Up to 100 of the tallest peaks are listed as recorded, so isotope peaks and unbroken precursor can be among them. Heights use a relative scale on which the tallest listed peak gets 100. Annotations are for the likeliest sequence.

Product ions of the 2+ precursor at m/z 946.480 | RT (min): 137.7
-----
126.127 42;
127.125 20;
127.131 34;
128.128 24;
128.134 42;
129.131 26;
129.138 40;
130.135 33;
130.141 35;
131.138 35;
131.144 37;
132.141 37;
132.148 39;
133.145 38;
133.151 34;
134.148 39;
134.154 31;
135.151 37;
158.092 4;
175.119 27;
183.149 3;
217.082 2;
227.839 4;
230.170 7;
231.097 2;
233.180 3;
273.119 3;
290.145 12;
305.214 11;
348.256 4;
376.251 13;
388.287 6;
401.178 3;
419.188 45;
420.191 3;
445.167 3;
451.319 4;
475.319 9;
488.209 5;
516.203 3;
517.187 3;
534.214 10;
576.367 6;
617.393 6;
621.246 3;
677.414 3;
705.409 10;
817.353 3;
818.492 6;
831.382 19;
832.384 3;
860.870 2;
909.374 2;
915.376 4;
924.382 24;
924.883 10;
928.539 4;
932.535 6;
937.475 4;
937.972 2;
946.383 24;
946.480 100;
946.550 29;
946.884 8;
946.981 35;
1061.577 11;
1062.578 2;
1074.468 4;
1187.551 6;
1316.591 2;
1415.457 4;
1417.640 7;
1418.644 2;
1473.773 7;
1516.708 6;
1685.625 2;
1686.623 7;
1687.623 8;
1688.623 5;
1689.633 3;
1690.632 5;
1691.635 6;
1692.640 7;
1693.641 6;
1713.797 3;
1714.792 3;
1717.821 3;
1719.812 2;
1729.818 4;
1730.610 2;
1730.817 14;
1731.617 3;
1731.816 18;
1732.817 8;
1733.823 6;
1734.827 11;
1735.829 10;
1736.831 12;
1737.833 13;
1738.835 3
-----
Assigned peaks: [(175.12, "y1"), (290.15, "y2"), (419.19, "y3"), (534.21, "y4"), (621.25, "y5"), (831.38, "y7"), (1074.47, "y9"), (1187.55, "y10"), (1316.59, "y11"), (1417.64, "y12"), (1516.71, "y13"), (376.25, "b1"), (475.32, "b2"), (576.37, "b3"), (705.41, "b4"), (818.49, "b5"), (932.54, "b6"), (1061.58, "b7"), (1473.77, "b11"), (158.09, "y1-NH3"), (273.12, "y2-NH3"), (401.18, "y3-H2O"), (516.20, "y4-H2O"), (517.19, "y4-NH3"), (348.26, "a1"), (677.41, "a4"), (937.48, "precursor-H2O 2+"), (946.48, "precursor 2+"), (231.10, "int. TE"), (305.21, "tag ion"), (126.13, "reporter ion"), (127.13, "reporter ion"), (127.13, "reporter ion"), (128.13, "reporter ion"), (128.13, "reporter ion"), (129.13, "reporter ion"), (129.14, "reporter ion"), (130.14, "reporter ion"), (130.14, "reporter ion"), (131.14, "reporter ion"), (131.14, "reporter ion"), (132.14, "reporter ion"), (132.15, "reporter ion"), (133.15, "reporter ion"), (133.15, "reporter ion"), (134.15, "reporter ion"), (134.15, "reporter ion"), (135.15, "reporter ion"), (420.19, "y3 isotope"), (832.38, "y7 isotope"), (937.97, "precursor-H2O 2+ isotope"), (946.98, "precursor 2+ isotope"), (1062.58, "b7 isotope"), (1418.64, "y12 isotope")]
Call: (+304.21)-AVTELNEPLSN(+0.98)EDR
Est. probability: 99%
Elemental formula: C73[13C]7H131N19[15N]2O31
Intensity explained: 76%
Order not fixed by the main ion series: P8-L9

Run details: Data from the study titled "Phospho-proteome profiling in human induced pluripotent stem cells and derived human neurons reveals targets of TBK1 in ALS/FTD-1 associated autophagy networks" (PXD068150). The sample originates from Homo sapiens. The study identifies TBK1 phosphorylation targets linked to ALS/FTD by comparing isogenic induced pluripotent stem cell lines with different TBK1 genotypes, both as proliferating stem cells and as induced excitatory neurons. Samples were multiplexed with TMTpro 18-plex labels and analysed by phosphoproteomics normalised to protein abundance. Sample details: method: TMTpro 18-plex, Orbitrap HCD MS2. Digested with trypsin. Fragmentation method: HCD.